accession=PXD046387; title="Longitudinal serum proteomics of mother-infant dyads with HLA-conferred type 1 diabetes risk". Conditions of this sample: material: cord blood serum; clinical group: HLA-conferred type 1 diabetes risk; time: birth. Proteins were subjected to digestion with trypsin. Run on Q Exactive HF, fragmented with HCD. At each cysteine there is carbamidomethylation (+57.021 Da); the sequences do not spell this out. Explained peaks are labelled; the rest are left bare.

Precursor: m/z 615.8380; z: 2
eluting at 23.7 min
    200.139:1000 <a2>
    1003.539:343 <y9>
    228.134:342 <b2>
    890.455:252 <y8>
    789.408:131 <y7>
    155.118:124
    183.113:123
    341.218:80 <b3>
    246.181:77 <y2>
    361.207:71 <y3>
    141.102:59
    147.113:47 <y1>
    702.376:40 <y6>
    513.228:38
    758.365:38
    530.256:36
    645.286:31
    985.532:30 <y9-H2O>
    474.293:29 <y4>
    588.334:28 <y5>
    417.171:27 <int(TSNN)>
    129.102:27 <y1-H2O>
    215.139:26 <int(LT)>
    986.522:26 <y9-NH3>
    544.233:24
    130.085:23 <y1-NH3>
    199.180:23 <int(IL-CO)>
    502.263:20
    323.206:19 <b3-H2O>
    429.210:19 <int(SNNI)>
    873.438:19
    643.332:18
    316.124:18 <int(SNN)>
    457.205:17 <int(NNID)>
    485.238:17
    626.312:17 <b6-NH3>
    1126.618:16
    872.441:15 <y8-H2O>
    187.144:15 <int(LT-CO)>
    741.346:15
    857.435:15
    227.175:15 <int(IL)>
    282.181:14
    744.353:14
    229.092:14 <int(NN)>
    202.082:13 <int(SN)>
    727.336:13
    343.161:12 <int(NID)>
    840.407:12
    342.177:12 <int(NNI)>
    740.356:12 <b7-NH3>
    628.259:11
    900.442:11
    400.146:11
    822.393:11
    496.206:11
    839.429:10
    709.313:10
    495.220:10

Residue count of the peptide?
It has 11 residues.

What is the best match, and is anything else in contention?
NILTSNNIDVK 0.99

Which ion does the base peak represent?
The peak at m/z 200.139 is the ion a2, which here means the first 2 residues (NI), charge 1+, minus CO.